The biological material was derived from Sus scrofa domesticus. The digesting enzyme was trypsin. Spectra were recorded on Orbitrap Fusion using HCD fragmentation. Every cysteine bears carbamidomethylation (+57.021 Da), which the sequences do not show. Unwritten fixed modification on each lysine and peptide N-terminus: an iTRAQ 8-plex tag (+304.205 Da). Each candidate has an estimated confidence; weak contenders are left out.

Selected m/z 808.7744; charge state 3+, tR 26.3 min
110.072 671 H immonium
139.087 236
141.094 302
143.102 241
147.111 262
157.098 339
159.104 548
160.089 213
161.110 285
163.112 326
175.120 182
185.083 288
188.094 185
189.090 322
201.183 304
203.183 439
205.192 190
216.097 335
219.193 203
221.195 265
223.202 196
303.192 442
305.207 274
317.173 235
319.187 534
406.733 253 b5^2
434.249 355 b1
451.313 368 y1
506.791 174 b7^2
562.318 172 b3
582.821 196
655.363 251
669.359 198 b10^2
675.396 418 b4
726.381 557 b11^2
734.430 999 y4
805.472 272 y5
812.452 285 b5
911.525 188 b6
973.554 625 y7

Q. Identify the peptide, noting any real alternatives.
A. EAGLHVTTSHNPAAPGEK (99%)

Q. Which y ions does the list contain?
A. y1, y4, y5 and y7.